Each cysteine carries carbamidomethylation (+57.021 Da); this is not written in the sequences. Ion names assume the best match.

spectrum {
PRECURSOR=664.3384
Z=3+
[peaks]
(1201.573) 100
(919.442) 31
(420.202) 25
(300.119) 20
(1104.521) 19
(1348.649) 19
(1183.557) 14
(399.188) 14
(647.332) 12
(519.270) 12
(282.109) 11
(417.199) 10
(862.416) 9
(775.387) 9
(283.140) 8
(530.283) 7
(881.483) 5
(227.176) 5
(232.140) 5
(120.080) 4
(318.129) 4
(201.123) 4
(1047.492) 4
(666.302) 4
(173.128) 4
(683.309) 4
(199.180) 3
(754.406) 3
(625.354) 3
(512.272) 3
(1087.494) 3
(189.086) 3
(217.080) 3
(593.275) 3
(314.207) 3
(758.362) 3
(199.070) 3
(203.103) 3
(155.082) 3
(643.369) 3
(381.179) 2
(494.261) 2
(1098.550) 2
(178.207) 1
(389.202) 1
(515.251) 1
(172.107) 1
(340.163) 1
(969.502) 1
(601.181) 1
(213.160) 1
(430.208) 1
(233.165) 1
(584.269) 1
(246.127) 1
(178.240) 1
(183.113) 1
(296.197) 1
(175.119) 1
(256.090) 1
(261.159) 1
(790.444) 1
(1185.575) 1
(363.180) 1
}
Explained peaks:
175.119,y1 +R
232.140,y2 +G
363.180,y3 +M
420.202,y4 +G
519.270,y5 +V
647.332,y6 +Q
775.387,y7 +Q
862.416,y8 +S
919.442,y9 +G
1047.492,y10 +Q
1104.521,y11 +G
1201.573,y12 +P
1348.649,y13 +F
217.080,b2 +DT
318.129,b3 +T
417.199,b4 +V
530.283,b5 +L
643.369,b6 +L
790.444,b7 +F
758.362,y7-NH3
515.251,y10-H2O++
1087.494,y11-NH3
1183.557,y12-H2O
666.302,y13-NH3++
199.070,b2-H2O
300.119,b3-H2O
399.188,b4-H2O
512.272,b5-H2O
625.354,b6-H2O
189.086,a2
389.202,a4
155.082,int(PG)
173.128,int(TV-CO)
183.113,int(TV-H2O)
199.180,int(LL-CO)
201.123,int(TV)
203.103,int(TT)
213.160,int(VL)
227.176,int(LL)
233.165,int(LF-CO)
261.159,int(LF)
283.140,int(PGQ)
296.197,int(TVL-H2O)
314.207,int(TVL)
340.163,int(PGQG)
430.208,int(FPGQ)
120.080,imm(F)
Peptide candidates:
  DTTVLLFPGQGSQQVGMGR (prob. 99%)
Mods: none; Molecular formula: C85H139N25O28S; Explained intensity: 90%; Bonds covered: 17 of 18; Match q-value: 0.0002; Protein's organism: Trichoplusia ni

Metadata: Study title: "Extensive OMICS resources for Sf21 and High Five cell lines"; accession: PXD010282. Species listed for the study: Spodoptera frugiperda and Trichoplusia ni. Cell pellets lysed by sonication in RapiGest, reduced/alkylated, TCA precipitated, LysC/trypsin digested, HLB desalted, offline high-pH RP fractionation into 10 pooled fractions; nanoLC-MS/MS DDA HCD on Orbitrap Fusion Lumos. Conditions of this sample: strain: High Five; material: cells; extract: tryptic peptides, high pH reversed-phase prefractionated; method: MaxQuant Andromeda peak list, HCD FTMS. The sample was digested using trypsin. Charge deconvolution was applied to those fragments whose charge was readable.